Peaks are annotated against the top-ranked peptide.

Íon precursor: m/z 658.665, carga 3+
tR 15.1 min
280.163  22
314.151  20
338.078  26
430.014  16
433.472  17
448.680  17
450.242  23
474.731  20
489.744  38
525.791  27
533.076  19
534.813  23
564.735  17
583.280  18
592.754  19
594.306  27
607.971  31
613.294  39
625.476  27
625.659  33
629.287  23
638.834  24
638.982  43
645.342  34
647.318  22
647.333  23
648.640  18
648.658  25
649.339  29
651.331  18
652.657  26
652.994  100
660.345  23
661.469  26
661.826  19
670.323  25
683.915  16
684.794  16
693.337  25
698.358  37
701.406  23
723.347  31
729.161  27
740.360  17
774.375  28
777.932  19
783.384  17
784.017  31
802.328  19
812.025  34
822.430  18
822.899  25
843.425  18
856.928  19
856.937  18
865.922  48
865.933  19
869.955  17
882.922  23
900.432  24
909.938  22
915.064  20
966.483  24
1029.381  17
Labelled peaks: 583.28 y5, 670.32 y6, 698.36 y14^2, 865.92 y17^2, 723.35 b7, 474.73 b10^2, 783.38 b16^2, 856.93 b17^2, 900.43 b18^2, 740.36 y15-NH3^2, 314.15 b3-NH3, 774.38 b16-H2O^2, 652.66 precursor-H2O^3, 652.99 precursor-NH3^3
Top hit: SRSFTSGPGARISSSSFSR
Probability correct: 99%
Chemical formula: C82H132N28O29; Backbone bonds with an ion: 9 of 18; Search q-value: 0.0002; Protein match: Keratin, type II cytoskeletal 8 (Krt8, P11679); Residues: 22-40; Taxon: Mus musculus; Neutral mass: 1972.973 Da

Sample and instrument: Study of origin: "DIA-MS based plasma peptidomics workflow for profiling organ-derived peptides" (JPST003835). Sampled organism(s): Mus musculus. Experimental condition: material: pancreas; extract: endogenous peptide extract. The peptides were analyzed without enzymatic digestion. Acquired on timsTOF HT.